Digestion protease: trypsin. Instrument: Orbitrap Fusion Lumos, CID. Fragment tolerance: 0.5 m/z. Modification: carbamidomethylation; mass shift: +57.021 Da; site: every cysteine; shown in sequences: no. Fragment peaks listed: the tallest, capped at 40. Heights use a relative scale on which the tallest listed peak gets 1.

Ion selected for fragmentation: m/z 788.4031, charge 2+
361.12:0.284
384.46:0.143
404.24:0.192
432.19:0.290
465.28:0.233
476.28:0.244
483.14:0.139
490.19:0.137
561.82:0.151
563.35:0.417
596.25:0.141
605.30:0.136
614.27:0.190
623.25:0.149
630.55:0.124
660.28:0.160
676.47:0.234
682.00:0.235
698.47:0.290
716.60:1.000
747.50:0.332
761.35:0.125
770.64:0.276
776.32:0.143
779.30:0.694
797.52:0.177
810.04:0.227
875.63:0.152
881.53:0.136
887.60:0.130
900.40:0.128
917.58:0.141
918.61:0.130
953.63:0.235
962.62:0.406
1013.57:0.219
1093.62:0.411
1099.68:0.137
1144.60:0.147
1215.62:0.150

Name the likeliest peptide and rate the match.
GSPGALMSQALMASVR [very high]

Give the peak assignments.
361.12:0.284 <?>
384.46:0.143 <?>
404.24:0.192 <?>
432.19:0.290 <y4>
465.28:0.233 <b6-18>
476.28:0.244 <?>
483.14:0.139 <?>
490.19:0.137 <?>
561.82:0.151 <?>
563.35:0.417 <y5>
596.25:0.141 <b7-18>
605.30:0.136 <?>
614.27:0.190 <b7>
623.25:0.149 <?>
630.55:0.124 <y12-18^2+>
660.28:0.160 <?>
676.47:0.234 <y6>
682.00:0.235 <?>
698.47:0.290 <?>
716.60:1.000 <y14^2+>
747.50:0.332 <y7>
761.35:0.125 <?>
770.64:0.276 <?>
776.32:0.143 <?>
779.30:0.694 <precursor-18^2+>
797.52:0.177 <?>
810.04:0.227 <?>
875.63:0.152 <y8>
881.53:0.136 <?>
887.60:0.130 <?>
900.40:0.128 <b10>
917.58:0.141 <?>
918.61:0.130 <?>
953.63:0.235 <?>
962.62:0.406 <y9>
1013.57:0.219 <b11>
1093.62:0.411 <y10>
1099.68:0.137 <?>
1144.60:0.147 <b12>
1215.62:0.150 <b13>

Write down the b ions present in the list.
b7, b10, b11, b12 and b13.

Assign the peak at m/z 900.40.
m/z 900.40 is due to b10, that is, the first 10 residues (GSPGALMSQA), charge 1+.

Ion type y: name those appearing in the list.
y4, y5, y6, y7, y8, y9, y10 and y14.

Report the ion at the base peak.
What appears at m/z 716.60 is y14^2+, namely the last 14 residues (PGALMSQALMASVR), charge 2+.